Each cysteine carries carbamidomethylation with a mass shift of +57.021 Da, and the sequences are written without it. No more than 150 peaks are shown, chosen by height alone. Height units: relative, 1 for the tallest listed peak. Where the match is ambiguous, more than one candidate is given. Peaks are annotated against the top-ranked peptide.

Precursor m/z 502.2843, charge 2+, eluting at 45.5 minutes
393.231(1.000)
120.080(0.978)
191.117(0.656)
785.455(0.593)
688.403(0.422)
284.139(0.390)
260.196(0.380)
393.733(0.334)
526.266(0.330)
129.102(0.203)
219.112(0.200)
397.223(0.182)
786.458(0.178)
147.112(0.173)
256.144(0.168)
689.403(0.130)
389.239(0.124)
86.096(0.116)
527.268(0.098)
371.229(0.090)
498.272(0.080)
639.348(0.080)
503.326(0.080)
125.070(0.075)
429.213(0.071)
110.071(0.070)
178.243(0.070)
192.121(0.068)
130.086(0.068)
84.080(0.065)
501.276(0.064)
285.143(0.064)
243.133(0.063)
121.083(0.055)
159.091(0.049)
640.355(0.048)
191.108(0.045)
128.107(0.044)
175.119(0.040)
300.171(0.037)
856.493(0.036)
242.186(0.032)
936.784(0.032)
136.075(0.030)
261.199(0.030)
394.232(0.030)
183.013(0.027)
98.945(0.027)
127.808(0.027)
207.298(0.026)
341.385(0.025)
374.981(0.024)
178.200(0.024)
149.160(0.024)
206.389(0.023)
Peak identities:
84.080	Imm-K-NH3
86.096	Imm-L/I
120.080	Imm-F
121.083	Imm-F isotope
129.102	y1-H2O
130.086	y1-NH3
147.112	y1
159.091	Imm-W
191.117	a2
192.121	a2 isotope
219.112	b2
242.186	y2-H2O
243.133	int LE
256.144	int PW-CO
260.196	y2
261.199	y2 isotope
284.139	int PW
285.143	int PW isotope
300.171	int WL
371.229	y3-H2O
389.239	y3
393.231	y6(2+)
393.733	y6(2+) isotope
394.232	y6(2+) 2nd isotope
397.223	int PWL
429.213	int WLE
526.266	int PWLE
527.268	int PWLE isotope
639.348	int PWLEL
640.355	int PWLEL isotope
688.403	y5
689.403	y5 isotope
785.455	y6
786.458	y6 isotope
856.493	y7
Candidate: FAPWLELK 0.99
Calculated monoisotopic mass: 1002.5539 Da
Error: +0.2 ppm
Explained intensity: 90%
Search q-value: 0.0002
Order not fixed by the main ion series: W4-L5

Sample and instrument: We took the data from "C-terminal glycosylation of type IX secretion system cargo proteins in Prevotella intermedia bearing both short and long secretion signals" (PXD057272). Taxonomy: Prevotella intermedia ATCC 25611 = DSM 20706. Sample conditions: strain: ATCC 25611; medium: brain-heart infusion and tryptic soy broth with hemin, vitamin K and cysteine; time: 24 h growth. The protease used was trypsin. Mass spectrometer: Orbitrap Fusion Lumos.